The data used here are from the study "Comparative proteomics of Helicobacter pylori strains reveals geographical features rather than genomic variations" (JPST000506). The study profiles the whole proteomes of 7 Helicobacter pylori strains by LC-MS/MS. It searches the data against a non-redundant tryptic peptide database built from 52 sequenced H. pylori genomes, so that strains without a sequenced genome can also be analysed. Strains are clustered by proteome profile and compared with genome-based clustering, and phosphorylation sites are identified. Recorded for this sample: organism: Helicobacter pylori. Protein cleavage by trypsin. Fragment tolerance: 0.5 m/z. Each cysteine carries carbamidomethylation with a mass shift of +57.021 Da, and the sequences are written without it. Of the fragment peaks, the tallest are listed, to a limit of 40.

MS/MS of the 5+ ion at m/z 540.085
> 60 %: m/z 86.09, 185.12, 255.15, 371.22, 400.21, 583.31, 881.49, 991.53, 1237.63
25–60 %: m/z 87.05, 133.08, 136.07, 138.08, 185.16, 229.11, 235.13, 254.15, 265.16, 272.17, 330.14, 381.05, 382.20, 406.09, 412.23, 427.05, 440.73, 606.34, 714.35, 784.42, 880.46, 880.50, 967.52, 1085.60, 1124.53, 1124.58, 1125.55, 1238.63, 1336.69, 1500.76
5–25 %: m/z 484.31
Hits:
#1 IASQIGSGLTGVLYVLDEPSIGLHEK | probable
Modifications: none
Chemical formula: C121H198N30O39
Source protein: UvrABC system protein A (uvrA, P56474)
Protein positions: 490-515
Stretches of unproven order: I1-A2, I5-G8, L9-Y14, D17-E18, P19-I21, G22-K26
Assigned peaks: 86.09 (Imm-L/I), 136.07 (Imm-Y), 185.12 (b(2)), 254.15 (b(3)-H2O), 272.17 (b(3)), 382.20 (b(4)-H2O), 400.21 (b(4)), 440.73 (y(8)^2), 484.31 (b(11)-H2O^2), 583.31 (y(5)), 714.35 (b(8)), 880.50 (y(8)), 967.52 (b(11)-H2O), 1124.53 (y(10)), 1237.63 (y(11)), 1238.63 (y(11) isotope), 1336.69 (y(12))